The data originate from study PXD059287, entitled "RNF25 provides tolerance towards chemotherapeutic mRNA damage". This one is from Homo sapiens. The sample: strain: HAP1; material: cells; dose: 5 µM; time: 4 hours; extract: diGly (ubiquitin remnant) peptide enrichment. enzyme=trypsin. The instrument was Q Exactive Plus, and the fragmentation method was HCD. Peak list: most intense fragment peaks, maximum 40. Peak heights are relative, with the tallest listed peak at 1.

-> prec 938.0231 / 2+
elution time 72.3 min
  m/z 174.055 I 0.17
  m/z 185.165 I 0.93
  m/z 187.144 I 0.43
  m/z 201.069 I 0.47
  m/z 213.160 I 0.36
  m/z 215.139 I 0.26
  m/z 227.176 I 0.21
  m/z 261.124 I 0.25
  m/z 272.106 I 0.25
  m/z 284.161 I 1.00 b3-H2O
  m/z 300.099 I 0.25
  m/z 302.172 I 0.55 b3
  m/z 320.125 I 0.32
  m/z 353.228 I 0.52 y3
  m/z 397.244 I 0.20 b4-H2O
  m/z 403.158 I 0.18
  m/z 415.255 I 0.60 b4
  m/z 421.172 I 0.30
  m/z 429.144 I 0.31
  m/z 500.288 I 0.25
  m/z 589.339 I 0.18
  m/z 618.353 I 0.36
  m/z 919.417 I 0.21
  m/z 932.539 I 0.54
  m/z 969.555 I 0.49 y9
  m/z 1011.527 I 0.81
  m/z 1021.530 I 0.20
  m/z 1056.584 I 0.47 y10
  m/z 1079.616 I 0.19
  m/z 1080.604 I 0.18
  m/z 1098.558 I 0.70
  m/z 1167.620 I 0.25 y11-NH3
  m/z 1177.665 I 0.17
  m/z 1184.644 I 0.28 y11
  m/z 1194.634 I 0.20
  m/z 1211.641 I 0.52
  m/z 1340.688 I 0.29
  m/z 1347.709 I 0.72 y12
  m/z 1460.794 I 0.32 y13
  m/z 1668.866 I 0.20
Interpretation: STLLLYQSPTTGLFPTK(+8) - 0.99
Modifications: a heavy SILAC label on K17
Elemental formula: C81[13C]6H139N17[15N]2O26
Explained intensity: 36%
Protein: Phosphorylase b kinase regulatory subunit beta (PHKB, Q93100)
Protein's organism: Homo sapiens
Stretches of unproven order: S1-L3, P9-F14, P15-K17